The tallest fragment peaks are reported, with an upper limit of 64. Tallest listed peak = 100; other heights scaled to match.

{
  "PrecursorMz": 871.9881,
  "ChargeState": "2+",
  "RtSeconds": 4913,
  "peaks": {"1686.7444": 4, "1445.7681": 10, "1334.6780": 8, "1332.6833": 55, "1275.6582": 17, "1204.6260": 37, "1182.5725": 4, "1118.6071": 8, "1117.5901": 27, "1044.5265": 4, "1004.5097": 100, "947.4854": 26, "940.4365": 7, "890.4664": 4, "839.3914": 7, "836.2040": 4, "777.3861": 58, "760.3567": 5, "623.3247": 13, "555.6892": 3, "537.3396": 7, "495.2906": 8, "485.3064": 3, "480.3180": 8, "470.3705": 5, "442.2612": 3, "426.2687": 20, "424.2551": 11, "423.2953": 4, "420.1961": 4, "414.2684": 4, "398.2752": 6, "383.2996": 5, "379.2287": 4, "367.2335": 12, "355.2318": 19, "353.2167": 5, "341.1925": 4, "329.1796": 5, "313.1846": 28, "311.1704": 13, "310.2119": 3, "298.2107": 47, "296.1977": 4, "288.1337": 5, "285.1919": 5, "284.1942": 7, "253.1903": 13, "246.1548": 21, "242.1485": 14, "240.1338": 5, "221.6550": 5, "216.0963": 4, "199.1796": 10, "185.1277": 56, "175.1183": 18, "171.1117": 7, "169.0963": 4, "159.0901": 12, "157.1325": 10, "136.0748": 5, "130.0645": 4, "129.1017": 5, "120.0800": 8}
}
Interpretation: IAIIGASIGGLPAAYEAR
How sure: very strong
Runners-up: none
Modified residues: none
Monoisotopic mass: 1741.9727 Da
Bond coverage: 12 of 17
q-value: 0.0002
Protein: Sulfide-quinone reductase (sqr, A0A0K2GHC5)
Measured neutral mass: 1741.962 Da
Residues the ladder does not order: I1-A2, P12-E16
Interpreted peaks: 1004.5097: y10 | 777.3861: y7 | 185.1277: b2 | 1332.6833: y14 | 298.2107: b3 | 1204.6260: y12 | 1117.5901: y11 | 947.4854: y9 | 246.1548: y2 | 355.2318: internal-AIIG | 175.1183: y1 | 1275.6582: y13 | 242.1485: internal-IGA | 1445.7681: y15 | 157.1325: a2 | 284.1942: internal-IIG | 171.1117: internal-IG | 136.0748: immonium Y | 329.1796: internal-IGAS | 353.2167: internal-LPAA | 240.1338: internal-PAA | 760.3567: y7-17 | 169.0963: internal-PA | 890.4664: y8 | 216.0963: internal-GAS

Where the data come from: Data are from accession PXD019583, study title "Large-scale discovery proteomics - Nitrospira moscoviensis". The material is from Nitrospira moscoviensis. Sample conditions: run type: fraction series; strain: M-1; genome: NZ_CP011801.1; material: cells; medium: NOB mineral salts medium with nitrite; setting: membrane bioreactor, steady state; extract: soluble protein fraction, high pH reversed-phase fractionated; fraction: high pH fraction 7. The proteins underwent trypsin digestion. Data were collected on Q Exactive.